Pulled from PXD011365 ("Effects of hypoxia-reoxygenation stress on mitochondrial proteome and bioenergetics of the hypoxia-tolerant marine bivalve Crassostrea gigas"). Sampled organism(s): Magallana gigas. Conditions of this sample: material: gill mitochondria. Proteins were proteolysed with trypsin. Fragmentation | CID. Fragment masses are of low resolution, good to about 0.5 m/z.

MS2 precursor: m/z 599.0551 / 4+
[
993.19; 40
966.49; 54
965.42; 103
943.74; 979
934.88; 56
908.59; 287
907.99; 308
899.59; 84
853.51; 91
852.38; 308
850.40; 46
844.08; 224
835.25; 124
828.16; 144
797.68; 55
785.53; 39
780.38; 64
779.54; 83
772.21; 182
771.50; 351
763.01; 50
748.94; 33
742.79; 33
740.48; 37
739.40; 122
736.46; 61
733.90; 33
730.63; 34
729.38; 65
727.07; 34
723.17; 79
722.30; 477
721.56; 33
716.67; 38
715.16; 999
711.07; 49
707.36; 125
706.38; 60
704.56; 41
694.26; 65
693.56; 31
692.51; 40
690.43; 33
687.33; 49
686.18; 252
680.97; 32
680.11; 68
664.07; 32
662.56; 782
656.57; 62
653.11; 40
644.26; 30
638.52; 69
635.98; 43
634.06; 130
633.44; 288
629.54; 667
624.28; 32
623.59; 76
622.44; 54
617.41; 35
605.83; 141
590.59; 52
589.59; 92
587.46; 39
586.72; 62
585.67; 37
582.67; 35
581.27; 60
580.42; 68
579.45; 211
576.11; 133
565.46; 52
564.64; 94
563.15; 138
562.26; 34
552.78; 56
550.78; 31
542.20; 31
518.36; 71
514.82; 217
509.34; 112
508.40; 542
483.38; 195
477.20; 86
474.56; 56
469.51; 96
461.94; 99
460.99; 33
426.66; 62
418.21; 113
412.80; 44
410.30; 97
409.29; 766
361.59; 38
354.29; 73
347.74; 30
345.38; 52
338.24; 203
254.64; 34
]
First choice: DNGMHALIIYDDLSKQAVAYR, 99%
Chemical formula: C105H165N29O33S | Monoisotopic mass: 2392.1845 Da | Explained intensity: 71% | Bonds covered: 12 of 20 | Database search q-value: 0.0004 | Order not fixed by the main ion series: D1-M4, H5-L7, D12-L13, S14-K15, Y20-R21
Peak assignments:
715.16 → y12++
943.74 → b17++
662.56 → b18+++
409.29 → y3
629.54 → b17+++
508.40 → y4
722.30 → y19+++ or b7-NH3
771.50 → y13++
852.38 → b8
907.99 → b16++
633.44 → y11++
686.18 → b19+++
844.08 → b15++
514.82 → y13+++
579.45 → y5
338.24 → y2
483.38 → b9++
828.16 → y14++
605.83 → b16+++
563.15 → b15+++
576.11 → y10++
707.36 → y6
739.40 → b7
418.21 → b4
509.34 → y4 isotope
965.42 → b9
461.94 → y8++
410.30 → y3 isotope
853.51 → b8 isotope
477.20 → y12+++
580.42 → y5 isotope
966.49 → b9 isotope
740.48 → b7 isotope